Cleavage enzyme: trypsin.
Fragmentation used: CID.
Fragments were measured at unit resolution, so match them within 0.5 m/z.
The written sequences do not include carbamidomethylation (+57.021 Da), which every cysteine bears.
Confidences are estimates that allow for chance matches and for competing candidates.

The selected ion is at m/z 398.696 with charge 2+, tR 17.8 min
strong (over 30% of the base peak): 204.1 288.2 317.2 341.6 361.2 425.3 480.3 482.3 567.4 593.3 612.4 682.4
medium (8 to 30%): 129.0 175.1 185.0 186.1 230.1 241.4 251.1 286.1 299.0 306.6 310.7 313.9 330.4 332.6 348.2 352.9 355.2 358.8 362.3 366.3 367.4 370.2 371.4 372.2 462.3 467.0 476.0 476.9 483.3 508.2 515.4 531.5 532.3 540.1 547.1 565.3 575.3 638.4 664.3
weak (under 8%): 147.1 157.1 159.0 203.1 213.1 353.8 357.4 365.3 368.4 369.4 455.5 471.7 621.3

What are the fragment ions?
y4: 480.3
y6: 682.4
b4 or y3: 317.2
y2: 204.1
y5: 567.4
b6: 593.3
y6++: 341.6
b6-H2O: 575.3
y6-H2O: 664.3
b3: 230.1
y7++: 370.2
b5-H2O or y4-H2O: 462.3
y1: 147.1

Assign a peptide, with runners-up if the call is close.
* GGDSYIGK	confident, 99%

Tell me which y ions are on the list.
y1, y2, y4, y5, y6 and y7.